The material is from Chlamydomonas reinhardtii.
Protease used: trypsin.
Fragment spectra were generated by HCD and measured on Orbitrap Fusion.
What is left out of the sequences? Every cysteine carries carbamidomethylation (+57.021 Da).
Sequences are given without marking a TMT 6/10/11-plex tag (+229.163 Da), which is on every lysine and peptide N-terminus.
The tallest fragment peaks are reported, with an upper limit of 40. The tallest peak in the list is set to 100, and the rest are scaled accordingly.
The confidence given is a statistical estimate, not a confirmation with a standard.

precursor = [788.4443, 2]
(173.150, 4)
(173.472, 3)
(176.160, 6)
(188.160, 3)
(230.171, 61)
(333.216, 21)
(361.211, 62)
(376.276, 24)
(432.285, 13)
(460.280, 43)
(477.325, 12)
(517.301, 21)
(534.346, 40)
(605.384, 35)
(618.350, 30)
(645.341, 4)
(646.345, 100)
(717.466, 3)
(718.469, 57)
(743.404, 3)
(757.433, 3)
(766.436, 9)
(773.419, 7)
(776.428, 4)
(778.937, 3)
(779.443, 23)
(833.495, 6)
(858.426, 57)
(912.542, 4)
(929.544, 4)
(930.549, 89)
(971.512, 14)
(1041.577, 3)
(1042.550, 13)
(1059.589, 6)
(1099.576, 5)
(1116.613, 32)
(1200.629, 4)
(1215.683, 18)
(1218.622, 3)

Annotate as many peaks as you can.
mz,ion
376.276,y1
477.325,y2
534.346,y3
605.384,y4
718.469,y5
833.495,y6
930.549,y7
1059.589,y8
1116.613,y9
1215.683,y10
361.211,b1
460.280,b2
517.301,b3
646.345,b4
743.404,b5
858.426,b6
971.512,b7
1042.550,b8
1099.576,b9
912.542,y7-H2O
1041.577,y8-H2O
333.216,a1
432.285,a2
618.350,a4
779.443,parent-H2O^2+
230.171,intact tag

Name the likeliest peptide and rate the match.
MVGEPDIAGTK (99%)

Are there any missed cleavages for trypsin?
The peptide contains none.

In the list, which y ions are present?
y1, y2, y3, y4, y5, y6, y7, y8, y9 and y10.

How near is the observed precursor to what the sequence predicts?
-0.2 ppm, based on a calculated m/z of 788.4445.